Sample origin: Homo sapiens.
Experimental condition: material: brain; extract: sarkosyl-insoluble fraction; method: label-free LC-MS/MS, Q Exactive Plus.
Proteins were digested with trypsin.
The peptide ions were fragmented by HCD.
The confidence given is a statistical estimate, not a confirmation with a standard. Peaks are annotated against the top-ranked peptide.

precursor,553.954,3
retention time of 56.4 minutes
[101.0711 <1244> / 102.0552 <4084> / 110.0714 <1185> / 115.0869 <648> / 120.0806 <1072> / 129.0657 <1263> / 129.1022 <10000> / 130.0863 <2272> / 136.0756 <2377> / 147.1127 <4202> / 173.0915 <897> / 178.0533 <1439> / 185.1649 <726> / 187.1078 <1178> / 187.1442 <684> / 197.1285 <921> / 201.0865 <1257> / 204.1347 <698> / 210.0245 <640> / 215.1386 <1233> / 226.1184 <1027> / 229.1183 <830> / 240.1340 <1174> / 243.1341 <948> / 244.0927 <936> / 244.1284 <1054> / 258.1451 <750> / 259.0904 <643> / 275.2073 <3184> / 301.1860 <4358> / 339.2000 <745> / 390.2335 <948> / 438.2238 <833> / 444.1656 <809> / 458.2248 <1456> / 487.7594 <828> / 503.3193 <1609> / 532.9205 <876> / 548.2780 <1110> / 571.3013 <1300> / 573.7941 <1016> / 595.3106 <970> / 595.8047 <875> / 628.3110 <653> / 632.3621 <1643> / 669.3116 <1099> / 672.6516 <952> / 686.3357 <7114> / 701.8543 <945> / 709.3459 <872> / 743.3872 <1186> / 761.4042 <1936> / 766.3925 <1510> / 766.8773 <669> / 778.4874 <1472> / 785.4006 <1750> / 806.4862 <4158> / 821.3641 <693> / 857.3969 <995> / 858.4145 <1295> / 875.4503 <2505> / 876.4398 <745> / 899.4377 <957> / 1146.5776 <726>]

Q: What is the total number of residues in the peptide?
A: It contains 14 residues.

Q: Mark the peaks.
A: 147.1127 [y1 +K], 275.2073 [y2 +K], 390.2335 [y3 +D], 503.3193 [y4 +L], 632.3621 [y5 +E], 761.4042 [y6 +E], 875.4503 [y7 +N], 438.2238 [y7 2+], 487.7594 [y8 2+ +V], 701.8543 [y12 2+], 258.1451 [b2 +KE], 458.2248 [b4 +AE], 571.3013 [b5 +L], 686.3357 [b6 +D], 785.4006 [b7 +V], 899.4377 [b8 +N], 129.1022 [y1-H2O], 130.0863 [y1-NH3], 187.1078 [y3-NH3 2+], 743.3872 [y6-H2O], 858.4145 [y7-NH3], 240.1340 [b2-H2O], 669.3116 [b6-NH3], 301.1860 [a3], 548.2780 [parent-NH3 3+], 173.0915 [EA-CO internal], 201.0865 [EA internal], 215.1386 [EL-CO internal], 229.1183 [LD internal], 243.1341 [EL internal], 244.0927 [NE internal], 244.1284 [DK internal], 259.0904 [EE internal], 102.0552 [imm(E)]

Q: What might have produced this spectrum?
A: KEAELDVNEELDKK
Estimated confidence: 99%

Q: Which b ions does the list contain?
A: b2, b4, b5, b6, b7 and b8.